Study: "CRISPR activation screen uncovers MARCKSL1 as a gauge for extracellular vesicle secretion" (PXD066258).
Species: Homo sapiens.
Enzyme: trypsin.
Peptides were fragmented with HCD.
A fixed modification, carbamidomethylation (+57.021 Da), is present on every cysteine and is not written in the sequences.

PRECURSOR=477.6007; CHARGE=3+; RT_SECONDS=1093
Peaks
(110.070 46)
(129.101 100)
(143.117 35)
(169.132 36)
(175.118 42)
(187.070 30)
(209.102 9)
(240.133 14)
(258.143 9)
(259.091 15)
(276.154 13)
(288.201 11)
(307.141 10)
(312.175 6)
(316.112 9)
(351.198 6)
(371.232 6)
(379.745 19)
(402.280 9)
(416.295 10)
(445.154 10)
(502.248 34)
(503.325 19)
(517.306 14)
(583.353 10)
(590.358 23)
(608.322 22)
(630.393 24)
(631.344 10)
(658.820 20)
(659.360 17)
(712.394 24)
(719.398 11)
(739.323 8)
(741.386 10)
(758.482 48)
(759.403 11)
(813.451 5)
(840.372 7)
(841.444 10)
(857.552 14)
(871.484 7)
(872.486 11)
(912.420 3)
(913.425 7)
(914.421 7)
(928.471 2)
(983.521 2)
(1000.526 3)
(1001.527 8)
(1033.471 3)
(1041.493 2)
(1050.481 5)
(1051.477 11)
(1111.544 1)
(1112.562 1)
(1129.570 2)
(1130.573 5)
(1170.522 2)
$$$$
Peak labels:
175.118 y(1)
288.201 y(2)
351.198 y(6)-H2O++
416.295 y(3)
503.325 y(4)
583.353 b(5)
590.358 y(5)
659.360 y(11)++
712.394 b(6)
719.398 y(6)
841.444 b(7)
928.471 b(8)
First choice: LLREAEESSKIR (confidence 99%)
Mods: none; Molecular formula: C60H107N19O21; Theoretical neutral mass: 1429.7889 Da; Matched intensity: 21%; Backbone bonds with an ion: 8 of 11; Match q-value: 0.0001; Precursor neutral mass: 1429.780 Da; Stretches of unproven order: L2-A5